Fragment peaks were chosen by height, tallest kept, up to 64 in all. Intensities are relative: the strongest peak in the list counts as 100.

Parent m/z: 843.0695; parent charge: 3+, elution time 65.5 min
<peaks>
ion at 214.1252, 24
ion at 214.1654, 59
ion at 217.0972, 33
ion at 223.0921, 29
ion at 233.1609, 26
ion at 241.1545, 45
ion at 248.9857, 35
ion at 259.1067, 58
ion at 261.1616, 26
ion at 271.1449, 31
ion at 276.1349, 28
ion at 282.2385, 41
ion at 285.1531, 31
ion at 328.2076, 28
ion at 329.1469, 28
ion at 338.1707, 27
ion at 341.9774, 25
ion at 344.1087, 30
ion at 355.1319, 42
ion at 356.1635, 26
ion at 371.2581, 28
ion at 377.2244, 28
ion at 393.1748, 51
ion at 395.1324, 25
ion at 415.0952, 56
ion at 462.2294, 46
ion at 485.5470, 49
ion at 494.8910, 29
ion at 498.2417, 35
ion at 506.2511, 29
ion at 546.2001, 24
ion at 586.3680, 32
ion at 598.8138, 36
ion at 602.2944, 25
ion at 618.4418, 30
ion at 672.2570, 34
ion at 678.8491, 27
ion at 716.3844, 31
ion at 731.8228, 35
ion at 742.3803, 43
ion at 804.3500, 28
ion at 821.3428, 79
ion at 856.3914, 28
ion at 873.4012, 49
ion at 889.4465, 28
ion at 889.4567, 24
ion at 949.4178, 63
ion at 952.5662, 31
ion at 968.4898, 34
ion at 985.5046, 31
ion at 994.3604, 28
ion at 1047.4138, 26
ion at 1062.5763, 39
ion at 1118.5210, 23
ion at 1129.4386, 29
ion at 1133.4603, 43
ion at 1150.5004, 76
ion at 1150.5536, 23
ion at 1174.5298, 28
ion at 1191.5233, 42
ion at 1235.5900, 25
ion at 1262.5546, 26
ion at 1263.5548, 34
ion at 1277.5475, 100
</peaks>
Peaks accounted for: [(506.2511, "y4"), (949.4178, "y8"), (1150.5004, "y10 +SN"), (276.1349, "b2 +FQ"), (804.3500, "y7-17"), (1133.4603, "y10-17"), (259.1067, "b2-17"), (873.4012, "b8-17"), (985.5046, "b9-18")]
Shortlist:
1) FQNVNSVTLFVQSNQGEEETTR	60%
Precursor neutral mass: 2526.187 Da

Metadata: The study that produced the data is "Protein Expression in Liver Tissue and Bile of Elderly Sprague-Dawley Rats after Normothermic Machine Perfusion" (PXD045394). The sample analysed here came from Rattus norvegicus. The digestion used trypsin. Which instrument? impact II.